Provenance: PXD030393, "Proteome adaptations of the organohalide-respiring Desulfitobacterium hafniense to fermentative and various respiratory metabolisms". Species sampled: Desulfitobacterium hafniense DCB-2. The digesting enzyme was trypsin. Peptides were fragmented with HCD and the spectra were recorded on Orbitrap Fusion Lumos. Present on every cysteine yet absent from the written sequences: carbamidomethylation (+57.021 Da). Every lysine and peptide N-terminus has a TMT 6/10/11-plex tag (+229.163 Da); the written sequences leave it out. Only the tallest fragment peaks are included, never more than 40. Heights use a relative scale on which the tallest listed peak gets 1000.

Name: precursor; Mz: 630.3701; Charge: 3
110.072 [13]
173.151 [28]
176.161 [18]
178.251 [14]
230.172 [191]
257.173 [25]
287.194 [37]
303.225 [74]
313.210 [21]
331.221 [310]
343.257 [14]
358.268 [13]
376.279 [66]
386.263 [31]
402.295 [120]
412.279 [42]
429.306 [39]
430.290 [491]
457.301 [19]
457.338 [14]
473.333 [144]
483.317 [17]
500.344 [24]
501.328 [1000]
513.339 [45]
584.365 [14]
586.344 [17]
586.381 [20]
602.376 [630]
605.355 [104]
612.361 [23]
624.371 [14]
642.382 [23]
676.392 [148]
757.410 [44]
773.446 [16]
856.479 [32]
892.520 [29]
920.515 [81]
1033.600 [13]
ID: LFDAPFIVDEHK
Estimated confidence: very likely, 90%
Could also be: n/a
Mods: only the fixed ones; Chemical formula: C84[13C]8H139N17[15N]2O23; Precursor error: +20.3 ppm; Intensity explained: 22%; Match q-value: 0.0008; Organism: Desulfitobacterium hafniense; Observed mass: 1888.088 Da; Residues the ladder does not order: F2-D3
Identified fragments: imm(H) (110.072), cleaved tag (230.172), y2 2+ (257.173), b1 (343.257), y1-H2O (358.268), y1 (376.279), y2 (513.339), b3 (605.355), y3-H2O (624.371), y3 (642.382), b4 (676.392), y4 (757.410), b5 (773.446), y5 (856.479), a6 (892.520), b6 (920.515), b7 (1033.600)